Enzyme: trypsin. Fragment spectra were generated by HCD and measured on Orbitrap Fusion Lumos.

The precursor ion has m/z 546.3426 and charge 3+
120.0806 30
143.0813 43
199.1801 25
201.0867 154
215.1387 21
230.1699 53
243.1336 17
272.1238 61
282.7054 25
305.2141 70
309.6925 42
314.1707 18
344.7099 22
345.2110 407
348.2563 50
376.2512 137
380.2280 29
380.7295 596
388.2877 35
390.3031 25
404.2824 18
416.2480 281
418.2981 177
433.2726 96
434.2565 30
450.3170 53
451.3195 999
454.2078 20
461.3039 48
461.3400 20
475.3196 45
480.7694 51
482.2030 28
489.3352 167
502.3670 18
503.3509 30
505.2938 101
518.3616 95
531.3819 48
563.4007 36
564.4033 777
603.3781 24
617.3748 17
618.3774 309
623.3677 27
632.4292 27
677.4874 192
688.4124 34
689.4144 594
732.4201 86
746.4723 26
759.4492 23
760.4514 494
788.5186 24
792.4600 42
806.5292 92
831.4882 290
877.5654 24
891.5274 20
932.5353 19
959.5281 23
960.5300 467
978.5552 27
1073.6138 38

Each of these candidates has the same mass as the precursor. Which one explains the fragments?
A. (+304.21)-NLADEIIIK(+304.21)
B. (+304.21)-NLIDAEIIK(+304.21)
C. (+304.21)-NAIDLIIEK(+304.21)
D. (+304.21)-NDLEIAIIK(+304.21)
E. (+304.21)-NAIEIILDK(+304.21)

The answer is (+304.21)-NLIDAEIIK(+304.21), option B.

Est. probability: 0.95
Ion assignments:
  451.3195 y1+
  564.4033 y2+
  282.7054 y2++
  677.4874 y3+
  806.5292 y4+
  877.5654 y5+
  760.4514 b4+
  831.4882 b5+
  960.5300 b6+
  1073.6138 b7+
  788.5186 y4-H2O+
  932.5353 a6+
  201.0867 internal-AE
  215.1387 internal-EI-CO
  243.1336 internal-EI
  314.1707 internal-AEI
  305.2141 cleaved tag